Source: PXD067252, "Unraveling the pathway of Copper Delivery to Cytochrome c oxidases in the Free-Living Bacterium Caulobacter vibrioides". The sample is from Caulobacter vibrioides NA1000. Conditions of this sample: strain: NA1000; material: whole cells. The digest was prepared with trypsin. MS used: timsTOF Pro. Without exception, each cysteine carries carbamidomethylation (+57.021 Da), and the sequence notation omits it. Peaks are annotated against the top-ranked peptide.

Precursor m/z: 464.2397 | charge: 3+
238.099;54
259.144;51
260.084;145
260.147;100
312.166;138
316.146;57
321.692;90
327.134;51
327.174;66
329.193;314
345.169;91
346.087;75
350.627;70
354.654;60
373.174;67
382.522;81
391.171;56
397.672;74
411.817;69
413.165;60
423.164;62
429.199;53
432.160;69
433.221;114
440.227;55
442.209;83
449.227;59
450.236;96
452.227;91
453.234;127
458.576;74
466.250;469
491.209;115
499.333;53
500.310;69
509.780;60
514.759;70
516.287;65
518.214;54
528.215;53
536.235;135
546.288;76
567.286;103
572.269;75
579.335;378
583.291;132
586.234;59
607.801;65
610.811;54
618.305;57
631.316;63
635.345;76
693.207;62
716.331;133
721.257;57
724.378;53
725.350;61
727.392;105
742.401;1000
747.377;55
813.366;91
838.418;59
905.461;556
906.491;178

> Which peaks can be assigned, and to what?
{"329.193": "y(3)", "466.250": "y(4)", "579.335": "y(5)", "742.401": "y(6)", "905.461": "y(7)", "453.234": "y(7)++", "509.780": "y(8)++", "567.286": "y(9)++", "610.811": "y(10)++", "373.174": "b(4)", "312.166": "y(3)-NH3", "449.227": "y(4)-NH3", "631.316": "b(6)-H2O", "458.576": "parent-NH3+++", "327.134": "internal-YY"}

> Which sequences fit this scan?
- LGSDLYYLHGPR (confidence 99%)

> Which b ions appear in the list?
b4.

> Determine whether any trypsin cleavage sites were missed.
Zero.